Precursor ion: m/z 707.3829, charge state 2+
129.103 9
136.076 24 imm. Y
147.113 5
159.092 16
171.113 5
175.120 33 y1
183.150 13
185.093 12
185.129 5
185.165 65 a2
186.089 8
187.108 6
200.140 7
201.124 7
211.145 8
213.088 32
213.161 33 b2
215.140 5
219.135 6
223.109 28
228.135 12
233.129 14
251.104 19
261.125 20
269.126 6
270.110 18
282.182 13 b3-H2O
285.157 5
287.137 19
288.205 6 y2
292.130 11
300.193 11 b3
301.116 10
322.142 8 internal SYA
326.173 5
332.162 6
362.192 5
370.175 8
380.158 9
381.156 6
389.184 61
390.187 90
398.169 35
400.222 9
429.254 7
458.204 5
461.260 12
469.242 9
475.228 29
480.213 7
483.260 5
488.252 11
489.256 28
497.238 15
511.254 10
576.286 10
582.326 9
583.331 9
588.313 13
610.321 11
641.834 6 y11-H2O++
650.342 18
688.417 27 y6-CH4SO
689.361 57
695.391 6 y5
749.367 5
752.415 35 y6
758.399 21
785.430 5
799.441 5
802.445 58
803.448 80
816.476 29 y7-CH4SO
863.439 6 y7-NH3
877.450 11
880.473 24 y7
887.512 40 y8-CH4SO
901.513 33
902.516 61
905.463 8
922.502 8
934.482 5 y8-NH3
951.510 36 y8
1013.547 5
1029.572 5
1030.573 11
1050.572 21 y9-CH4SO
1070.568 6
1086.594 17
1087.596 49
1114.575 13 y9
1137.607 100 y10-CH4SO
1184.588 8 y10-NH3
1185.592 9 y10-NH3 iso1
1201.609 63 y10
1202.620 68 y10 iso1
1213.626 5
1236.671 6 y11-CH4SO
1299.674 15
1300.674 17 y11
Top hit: IVSYAQGFM(+15.99)LLR
P(correct): 99%
Mods: oxidation on M9 | Precursor error: +1.9 ppm | Cleavages seen: 9 of 11

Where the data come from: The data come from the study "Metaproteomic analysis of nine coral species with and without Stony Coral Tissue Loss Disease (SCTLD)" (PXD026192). Experimental condition: organism: Pseudodiploria strigosa; material: coral nubbin (tissue with skeleton). The protease used was trypsin. Instrument of acquisition: Orbitrap Fusion Lumos.